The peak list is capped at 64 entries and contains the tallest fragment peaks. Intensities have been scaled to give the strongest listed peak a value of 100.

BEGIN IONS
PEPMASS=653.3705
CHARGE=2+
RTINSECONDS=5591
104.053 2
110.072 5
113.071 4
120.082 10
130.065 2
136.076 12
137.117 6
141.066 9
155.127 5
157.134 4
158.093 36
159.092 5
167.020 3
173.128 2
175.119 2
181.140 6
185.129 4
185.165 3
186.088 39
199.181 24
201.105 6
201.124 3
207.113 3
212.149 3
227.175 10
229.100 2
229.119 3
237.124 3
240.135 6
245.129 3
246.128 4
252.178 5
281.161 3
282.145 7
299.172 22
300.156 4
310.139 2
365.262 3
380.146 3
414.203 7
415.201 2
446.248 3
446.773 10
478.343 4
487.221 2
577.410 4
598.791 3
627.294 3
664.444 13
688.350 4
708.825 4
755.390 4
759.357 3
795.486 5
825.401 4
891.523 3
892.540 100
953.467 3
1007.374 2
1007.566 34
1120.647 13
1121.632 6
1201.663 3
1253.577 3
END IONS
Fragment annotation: y1 = 181.140 | y2 = 252.178 | y3 = 365.262 | y4 = 478.343 | y5 = 577.410 | y6 = 664.444 | y7 = 795.486 | y8 = 892.540 | y8++ = 446.773 | y9 = 1007.566 | y10 = 1120.647 | b2 = 186.088 | b3 = 299.172 | b4 = 414.203 | b3-H2O = 281.161 | b3-NH3 = 282.145 | a2 = 158.093 | internal AL-CO = 157.134 | internal AL = 185.129 | internal LL-CO = 199.181 | internal PM-CO = 201.105 | internal LD-CO = 201.124 | internal LL = 227.175 | internal PM = 229.100 | internal LD = 229.119 | internal ALD = 300.156 | internal PMSV = 415.201 | M immonium = 104.053
Likeliest peptide: NALDPMSVLLAR(+6)
How sure: 99%
PTMs: a heavy SILAC label on R12
Elemental formula: C50[13C]6H98N16O17S
Share of listed intensity explained: 72%
Bond coverage: 10 of 11
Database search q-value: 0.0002
Protein: Lysosomal Pro-X carboxypeptidase (PRCP, P42785)
Residues: 463-474
Order not fixed by the main ion series: N1-A2

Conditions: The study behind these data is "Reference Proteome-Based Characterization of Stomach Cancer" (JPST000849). The sample was obtained from Homo sapiens. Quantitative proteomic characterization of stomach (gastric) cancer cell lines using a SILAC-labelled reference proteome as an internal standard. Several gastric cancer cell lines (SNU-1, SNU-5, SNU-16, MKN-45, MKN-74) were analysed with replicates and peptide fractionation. Experimental condition: strain: SNU-1; material: cells; health: stomach cancer; fraction: fraction 7. Protease: trypsin. Note that the data were acquired on Q Exactive with HCD fragmentation.